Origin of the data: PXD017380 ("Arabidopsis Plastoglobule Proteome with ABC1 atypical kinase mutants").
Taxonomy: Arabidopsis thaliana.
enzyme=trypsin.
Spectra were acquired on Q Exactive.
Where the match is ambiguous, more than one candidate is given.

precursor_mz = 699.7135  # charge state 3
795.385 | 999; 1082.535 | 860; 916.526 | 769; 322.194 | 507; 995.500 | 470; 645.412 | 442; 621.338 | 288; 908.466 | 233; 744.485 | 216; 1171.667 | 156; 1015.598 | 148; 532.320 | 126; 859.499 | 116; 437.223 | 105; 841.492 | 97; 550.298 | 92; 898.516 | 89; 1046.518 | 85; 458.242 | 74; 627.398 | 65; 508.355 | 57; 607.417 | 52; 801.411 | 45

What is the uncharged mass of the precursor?
Take the m/z, subtract 1.00728, multiply what remains by 3, and you get 2096.119 Da.

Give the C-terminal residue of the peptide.
That is arginine (R).

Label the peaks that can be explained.
437.22 y3
550.30 y4
621.34 y5
795.39 y6
908.47 y7
995.50 y8
1082.54 y9
532.32 b5
645.41 b6
744.49 b7
859.50 b8
916.53 b9
1015.60 b10
627.40 b6-H2O
841.49 b8-H2O
898.52 b9-H2O
1171.67 b12-H2O
508.36 internal-PALLL
607.42 internal-PALLLV

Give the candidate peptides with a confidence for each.
HPALLLVDGVSSIC(+71.04)ALDFR
Assignment confidence: very likely, 90%

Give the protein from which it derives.
Serine--glyoxylate aminotransferase (AGT1, Q56YA5), residues 168 to 186 (shared; other genes: 1).

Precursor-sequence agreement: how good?
Referenced to the computed m/z of 699.7102, the error is +4.7 ppm.

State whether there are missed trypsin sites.
No site was missed.